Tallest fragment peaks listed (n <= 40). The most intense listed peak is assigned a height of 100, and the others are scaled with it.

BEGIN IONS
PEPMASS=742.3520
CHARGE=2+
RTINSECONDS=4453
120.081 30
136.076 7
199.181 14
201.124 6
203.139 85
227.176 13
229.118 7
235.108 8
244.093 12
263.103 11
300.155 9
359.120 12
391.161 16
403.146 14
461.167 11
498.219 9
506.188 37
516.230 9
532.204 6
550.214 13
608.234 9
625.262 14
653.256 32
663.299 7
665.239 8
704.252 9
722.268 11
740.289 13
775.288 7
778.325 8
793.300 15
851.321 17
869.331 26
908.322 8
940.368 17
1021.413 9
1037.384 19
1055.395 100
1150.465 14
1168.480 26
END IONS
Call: FDQDFSEADLILA (99%)
Theoretical neutral mass: 1482.6878 Da
Precursor mass error: +1.1 ppm
Bonds covered: 10 of 12
Precursor neutral mass: 1482.689 Da
Specificity: one end was not made by the enzyme
Peak annotations:
mz,ion
120.08,Imm-F
199.18,internal LI-CO
201.12,internal DL-CO
203.14,y2
227.18,internal LI
229.12,internal DL
235.11,a2
244.09,internal DQ
263.10,b2
300.16,internal ADL
359.12,internal DQD
391.16,b3
403.15,internal SEAD
506.19,b4
625.26,a5
653.26,b5
740.29,b6
851.32,b7-H2O
869.33,b7
940.37,b8
1037.38,b9-H2O
1055.40,b9
1150.47,b10-H2O
1168.48,b10

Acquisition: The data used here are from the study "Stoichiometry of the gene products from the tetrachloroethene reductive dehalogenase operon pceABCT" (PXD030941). Proteins were subjected to digestion with trypsin. Measurements were performed with Orbitrap Exploris 480 as the instrument.